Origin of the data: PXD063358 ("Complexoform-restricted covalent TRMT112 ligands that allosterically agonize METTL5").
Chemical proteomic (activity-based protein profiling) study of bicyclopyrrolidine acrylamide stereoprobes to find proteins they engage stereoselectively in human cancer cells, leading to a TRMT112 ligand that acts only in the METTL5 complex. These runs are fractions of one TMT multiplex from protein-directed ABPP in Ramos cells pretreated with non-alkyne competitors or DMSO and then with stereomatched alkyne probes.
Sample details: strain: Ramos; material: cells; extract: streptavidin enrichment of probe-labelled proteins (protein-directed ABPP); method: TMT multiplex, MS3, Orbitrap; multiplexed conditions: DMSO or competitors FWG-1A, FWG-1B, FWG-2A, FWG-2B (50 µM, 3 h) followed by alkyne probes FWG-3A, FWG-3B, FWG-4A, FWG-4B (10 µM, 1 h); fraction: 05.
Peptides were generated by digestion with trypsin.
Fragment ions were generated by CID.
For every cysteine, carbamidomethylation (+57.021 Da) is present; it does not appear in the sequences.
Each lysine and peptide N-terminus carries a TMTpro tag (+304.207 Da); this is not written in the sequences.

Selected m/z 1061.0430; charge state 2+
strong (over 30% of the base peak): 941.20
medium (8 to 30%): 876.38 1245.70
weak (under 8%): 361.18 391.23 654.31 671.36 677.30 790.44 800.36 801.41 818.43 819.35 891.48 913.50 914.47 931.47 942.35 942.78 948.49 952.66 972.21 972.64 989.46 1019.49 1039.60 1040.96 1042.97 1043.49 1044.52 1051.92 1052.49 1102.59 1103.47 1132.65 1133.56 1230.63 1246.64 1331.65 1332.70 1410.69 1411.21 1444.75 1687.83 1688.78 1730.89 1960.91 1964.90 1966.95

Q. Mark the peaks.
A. 790.44: b4, 876.38: y7, 891.48: b5, 931.47: b6-NH3, 948.49: b6, 989.46: y8, 1019.49: b7, 1102.59: y9, 1132.65: b8, 1230.63: y11, 1245.70: b9, 1331.65: y12, 1444.75: y13, 1687.83: y15, 1730.89: b13

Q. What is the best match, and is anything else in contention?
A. ENEITGALLPCLDESR
Reliability: 99%
Alternatives: n/a

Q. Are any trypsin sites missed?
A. Missed cleavages: none.

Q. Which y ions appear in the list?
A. y7, y8, y9, y11, y12, y13 and y15.

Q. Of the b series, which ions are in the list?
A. b4, b5, b6, b7, b8, b9 and b13.

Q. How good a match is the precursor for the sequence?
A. The theoretical m/z is 1061.0445, which gives an error of -1.4 ppm.